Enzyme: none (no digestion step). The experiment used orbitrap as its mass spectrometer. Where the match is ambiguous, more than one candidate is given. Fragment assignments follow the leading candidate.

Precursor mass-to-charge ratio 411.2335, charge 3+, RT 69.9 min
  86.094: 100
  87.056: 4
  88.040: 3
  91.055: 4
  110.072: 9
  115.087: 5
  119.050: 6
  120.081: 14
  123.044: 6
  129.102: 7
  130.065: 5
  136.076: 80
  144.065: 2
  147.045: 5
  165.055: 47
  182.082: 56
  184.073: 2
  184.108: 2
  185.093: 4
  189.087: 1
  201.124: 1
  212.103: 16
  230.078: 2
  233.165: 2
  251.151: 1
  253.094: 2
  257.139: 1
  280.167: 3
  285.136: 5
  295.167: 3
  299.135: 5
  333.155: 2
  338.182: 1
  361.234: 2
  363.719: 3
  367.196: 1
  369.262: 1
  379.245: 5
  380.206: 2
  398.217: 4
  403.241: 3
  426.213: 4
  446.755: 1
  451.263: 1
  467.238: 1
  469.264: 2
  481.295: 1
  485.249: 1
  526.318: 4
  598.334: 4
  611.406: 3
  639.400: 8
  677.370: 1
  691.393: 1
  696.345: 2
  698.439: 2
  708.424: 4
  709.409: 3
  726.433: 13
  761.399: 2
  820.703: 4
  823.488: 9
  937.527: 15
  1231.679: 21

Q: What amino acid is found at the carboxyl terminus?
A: Tyrosine, Y.

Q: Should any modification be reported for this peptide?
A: Nope.

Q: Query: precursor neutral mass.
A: Using (m/z − 1.00728) × 3, the mass is 1230.679 Da.

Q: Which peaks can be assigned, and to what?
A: imm(L/I) (86.094) | imm(Y) (136.076) | y1 (182.082) | internal PN (212.103) | b8 (937.527) | imm(F) (120.081) | b6 (726.433) | imm(H) (110.072) | b7 (823.488) | b5 (639.400) | b3 (379.245) | internal SPN (299.135) | internal HF (285.136) | b6-H2O (708.424) | internal IHF (398.217) | internal SP (185.093) | b4 (526.318) | imm(N) (87.056) | b7-H2O++ (403.241) | y2 (295.167) | a5 (611.406) | b6++ (363.719) | b6-NH3 (709.409) | internal PN-CO (184.108) | a6 (698.439) | b3-H2O (361.234) | b8++ (469.264) | internal IS (201.124) | internal HFIS (485.249) | internal HF-CO (257.139) | internal IH (251.151)

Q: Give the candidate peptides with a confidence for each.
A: {"KIHFISPNIY": 0.99}

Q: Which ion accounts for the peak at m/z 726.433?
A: The peak at m/z 726.433 is assigned to b6, which represents the first 6 residues (KIHFIS), charge 1+.